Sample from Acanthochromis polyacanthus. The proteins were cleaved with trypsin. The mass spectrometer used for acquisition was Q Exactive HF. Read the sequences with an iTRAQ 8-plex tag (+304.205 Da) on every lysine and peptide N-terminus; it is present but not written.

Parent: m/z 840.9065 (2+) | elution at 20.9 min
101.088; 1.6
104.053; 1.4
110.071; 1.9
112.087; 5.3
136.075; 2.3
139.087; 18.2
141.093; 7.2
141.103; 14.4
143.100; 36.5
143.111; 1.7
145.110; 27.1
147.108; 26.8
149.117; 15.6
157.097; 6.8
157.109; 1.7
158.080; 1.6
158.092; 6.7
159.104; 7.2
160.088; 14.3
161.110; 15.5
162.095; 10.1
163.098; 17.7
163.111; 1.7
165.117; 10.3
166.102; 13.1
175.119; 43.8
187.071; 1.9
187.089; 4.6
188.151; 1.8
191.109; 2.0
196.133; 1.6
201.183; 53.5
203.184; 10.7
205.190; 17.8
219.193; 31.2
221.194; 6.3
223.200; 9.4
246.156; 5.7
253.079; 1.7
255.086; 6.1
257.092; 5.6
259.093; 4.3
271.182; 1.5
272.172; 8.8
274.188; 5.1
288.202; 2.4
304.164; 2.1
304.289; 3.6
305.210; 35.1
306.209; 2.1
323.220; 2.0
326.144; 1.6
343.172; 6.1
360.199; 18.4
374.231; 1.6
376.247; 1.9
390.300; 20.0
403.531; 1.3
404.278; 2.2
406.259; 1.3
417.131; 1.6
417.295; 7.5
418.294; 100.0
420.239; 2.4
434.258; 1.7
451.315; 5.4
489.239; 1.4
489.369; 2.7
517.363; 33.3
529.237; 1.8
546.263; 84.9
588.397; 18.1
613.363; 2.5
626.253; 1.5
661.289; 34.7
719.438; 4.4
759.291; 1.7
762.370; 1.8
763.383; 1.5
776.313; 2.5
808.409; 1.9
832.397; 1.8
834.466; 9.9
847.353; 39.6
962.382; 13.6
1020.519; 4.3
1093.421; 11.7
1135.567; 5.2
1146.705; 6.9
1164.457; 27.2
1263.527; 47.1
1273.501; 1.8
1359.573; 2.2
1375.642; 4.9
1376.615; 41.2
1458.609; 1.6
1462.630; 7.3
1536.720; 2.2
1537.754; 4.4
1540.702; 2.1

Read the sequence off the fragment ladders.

Neutral mass 1679.798 Da (precursor m/z 840.9065, 2+).

y ladder as read from the C-terminus, with water plus a proton (19.018) as the base:
y1 175.119: +156.101 = R
y2 246.156: +71.037 = A
y3 360.199: +114.043 = N
y4 489.239: +129.040 = E
y5 546.263: +57.024 = G
y6 661.289: +115.026 = D
y7 776.313: +115.024 = D
y8 847.353: +71.040 = A
y9 962.382: +115.029 = D
y10 1093.421: +131.039 = M
y11 1164.457: +71.036 = A
y12 1263.527: +99.070 = V
Remainder from the last y ion to MH+: 417.28 = L/I with the terminal +304.21

b series from the N-terminal end, starting value H+ (1.007):
b1 418.294: +417.287 = L/I with the terminal +304.21
b2 517.363: +99.069 = V
b3 588.397: +71.034 = A
b4 719.438: +131.041 = M
b5 834.466: +115.028 = D
b7 1020.519: +186.053 = possibly A + D, or E + G

Assigned peptide IVAMDADDGENAR, theoretical mass 1679.809 Da. The masses do not tell L from I, so that choice is not read from the ladders.

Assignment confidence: confident, 99%
Peak identities: imm. M 104.053, imm. R-NH3 112.087, y1-H2O+ 157.109, y1-NH3+ 158.092, y1+ 175.119, int. DA 187.071, y2+ 246.156, cleaved tag 305.210, y3-NH3+ 343.172, y3+ 360.199, a1+ 390.300, b1+ 418.294, y4+ 489.239, a2+ 489.369, b2+ 517.363, y5-NH3+ 529.237, y5+ 546.263, b3+ 588.397, y6+ 661.289, b4+ 719.438, y7-NH3+ 759.291, y7+ 776.313, p-NH3++ 832.397, b5+ 834.466, y8+ 847.353, y9+ 962.382, b7+ 1020.519, y10+ 1093.421, b8+ 1135.567, y11+ 1164.457, y12+ 1263.527